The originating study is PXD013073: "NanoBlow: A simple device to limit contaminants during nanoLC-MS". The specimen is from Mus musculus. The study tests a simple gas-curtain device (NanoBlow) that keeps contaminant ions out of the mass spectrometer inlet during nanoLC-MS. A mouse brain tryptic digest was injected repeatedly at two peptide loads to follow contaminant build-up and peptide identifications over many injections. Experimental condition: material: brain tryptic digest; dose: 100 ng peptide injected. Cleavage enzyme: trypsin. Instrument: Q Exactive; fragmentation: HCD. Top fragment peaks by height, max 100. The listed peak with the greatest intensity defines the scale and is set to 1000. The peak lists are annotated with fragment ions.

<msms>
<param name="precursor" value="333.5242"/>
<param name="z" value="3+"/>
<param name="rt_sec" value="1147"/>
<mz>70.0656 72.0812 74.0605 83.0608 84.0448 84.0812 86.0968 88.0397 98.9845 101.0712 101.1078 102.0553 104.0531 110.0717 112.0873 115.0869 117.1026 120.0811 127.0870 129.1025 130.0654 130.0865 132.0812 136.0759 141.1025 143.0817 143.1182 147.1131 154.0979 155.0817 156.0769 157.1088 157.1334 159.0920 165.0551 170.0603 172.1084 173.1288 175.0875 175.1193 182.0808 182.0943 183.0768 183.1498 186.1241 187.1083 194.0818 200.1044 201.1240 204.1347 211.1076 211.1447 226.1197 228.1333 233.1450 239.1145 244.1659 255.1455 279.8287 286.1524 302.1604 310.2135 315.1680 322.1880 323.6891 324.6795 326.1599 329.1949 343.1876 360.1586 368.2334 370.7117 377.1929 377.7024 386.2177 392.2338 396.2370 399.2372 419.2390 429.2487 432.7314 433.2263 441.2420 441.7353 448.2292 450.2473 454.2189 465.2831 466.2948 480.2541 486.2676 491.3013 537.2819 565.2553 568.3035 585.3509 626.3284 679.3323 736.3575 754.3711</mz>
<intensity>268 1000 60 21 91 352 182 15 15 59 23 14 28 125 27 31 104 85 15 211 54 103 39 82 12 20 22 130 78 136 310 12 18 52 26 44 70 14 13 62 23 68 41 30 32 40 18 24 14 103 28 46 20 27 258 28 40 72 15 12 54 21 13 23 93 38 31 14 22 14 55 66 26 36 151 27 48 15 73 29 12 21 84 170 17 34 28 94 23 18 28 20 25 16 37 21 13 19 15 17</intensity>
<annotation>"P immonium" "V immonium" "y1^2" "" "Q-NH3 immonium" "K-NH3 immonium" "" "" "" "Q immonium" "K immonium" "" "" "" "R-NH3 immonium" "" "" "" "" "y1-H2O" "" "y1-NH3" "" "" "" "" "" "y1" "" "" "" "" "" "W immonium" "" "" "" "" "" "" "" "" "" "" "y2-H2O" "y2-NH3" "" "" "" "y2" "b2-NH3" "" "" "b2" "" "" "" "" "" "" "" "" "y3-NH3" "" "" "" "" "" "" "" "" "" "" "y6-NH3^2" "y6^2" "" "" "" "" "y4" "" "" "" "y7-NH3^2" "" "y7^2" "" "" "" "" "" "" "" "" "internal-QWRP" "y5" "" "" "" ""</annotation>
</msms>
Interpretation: VQWRPQGK, 99%
Mods: none
Chemical formula: C45H71N15O11
Precursor mass error: +5.0 ppm
Matched intensity: 47%
Protein match: Neural cell adhesion molecule L1 (L1cam, P11627)
Protein positions: 751-758
Species: Mus musculus
Stretches of unproven order: P5-Q6